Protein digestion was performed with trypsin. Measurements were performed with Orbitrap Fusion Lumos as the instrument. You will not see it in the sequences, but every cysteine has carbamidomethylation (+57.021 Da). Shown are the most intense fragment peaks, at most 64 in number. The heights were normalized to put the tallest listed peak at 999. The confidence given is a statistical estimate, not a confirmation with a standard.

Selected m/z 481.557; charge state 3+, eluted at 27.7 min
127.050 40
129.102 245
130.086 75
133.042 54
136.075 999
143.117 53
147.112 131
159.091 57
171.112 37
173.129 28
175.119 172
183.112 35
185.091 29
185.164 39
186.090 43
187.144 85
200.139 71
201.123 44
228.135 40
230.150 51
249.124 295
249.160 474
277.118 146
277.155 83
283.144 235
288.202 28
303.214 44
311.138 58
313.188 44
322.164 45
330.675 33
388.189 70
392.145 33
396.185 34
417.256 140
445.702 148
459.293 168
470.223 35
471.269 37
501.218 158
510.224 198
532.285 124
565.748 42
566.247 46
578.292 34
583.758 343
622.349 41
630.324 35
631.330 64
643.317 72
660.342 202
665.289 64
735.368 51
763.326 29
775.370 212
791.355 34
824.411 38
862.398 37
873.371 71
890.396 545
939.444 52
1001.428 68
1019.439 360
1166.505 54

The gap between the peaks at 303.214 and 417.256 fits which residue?
Gap: 114.042 | Match: asparagine (N) | Residue mass: 114.043

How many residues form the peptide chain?
The peptide is 11 residues long.

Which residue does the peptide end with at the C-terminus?
R = arginine.

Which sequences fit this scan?
LYFEDDQDNKR [firm, 99%]

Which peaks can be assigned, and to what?
175.119 = y1 | 303.214 = y2 | 417.256 = y3 | 532.285 = y4 | 660.342 = y5 | 330.675 = y5^2+ | 775.370 = y6 | 388.189 = y6^2+ | 890.396 = y7 | 445.702 = y7^2+ | 1019.439 = y8 | 510.224 = y8^2+ | 1166.505 = y9 | 583.758 = y9^2+ | 665.289 = y10^2+ | 277.155 = b2 | 643.317 = y5-NH3 | 322.164 = y5-NH3^2+ | 873.371 = y7-NH3 | 1001.428 = y8-H2O | 501.218 = y8-H2O^2+ | 249.160 = a2 | 249.124 = int FE-CO | 277.118 = int FE | 283.144 = int YF-CO | 311.138 = int YF | 392.145 = int FED | 136.075 = imm Y

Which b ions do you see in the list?
b2.